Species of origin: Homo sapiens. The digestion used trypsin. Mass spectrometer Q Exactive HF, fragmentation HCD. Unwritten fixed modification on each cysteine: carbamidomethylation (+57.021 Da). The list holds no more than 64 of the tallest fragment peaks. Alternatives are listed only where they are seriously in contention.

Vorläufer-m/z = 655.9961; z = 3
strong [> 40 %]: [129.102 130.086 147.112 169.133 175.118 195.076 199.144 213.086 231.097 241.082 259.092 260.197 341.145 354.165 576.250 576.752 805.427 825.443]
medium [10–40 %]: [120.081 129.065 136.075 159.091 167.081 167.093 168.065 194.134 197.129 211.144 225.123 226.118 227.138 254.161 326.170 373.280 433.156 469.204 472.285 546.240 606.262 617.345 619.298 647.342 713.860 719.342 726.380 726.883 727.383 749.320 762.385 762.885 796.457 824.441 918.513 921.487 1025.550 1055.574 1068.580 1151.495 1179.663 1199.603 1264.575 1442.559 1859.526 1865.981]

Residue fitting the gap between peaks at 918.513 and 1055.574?
That is a gap of 137.061, so it matches histidine (H) (residue mass 137.059).

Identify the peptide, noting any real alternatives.
  EELAPDQQHLSTEDLIK [99%]

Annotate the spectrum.
231.097 [a2], 147.112 [y1], 259.092 [b2], 354.165 [b3-H2O], 130.086 [y1-NH3], 805.427 [y7], 129.102 [y1-H2O], 241.082 [b2-H2O], 341.145 [internal PDQ], 260.197 [y2], 918.513 [y8], 606.262 [internal PDQQH], 713.860 [y12^2], 719.342 [internal PDQQHL], 1055.574 [y9], 373.280 [y3], 647.342 [y11-H2O^2], 762.885 [y13^2+i], 762.385 [y13^2], 469.204 [internal PDQQ], 433.156 [internal STED], 617.345 [y5]

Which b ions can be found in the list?
b2.

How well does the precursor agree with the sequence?
The m/z should be 655.9970 in theory, so the error is -1.3 ppm.

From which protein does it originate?
Centrosomal protein of 76 kDa (CEP76, Q8TAP6), residues 38 to 54.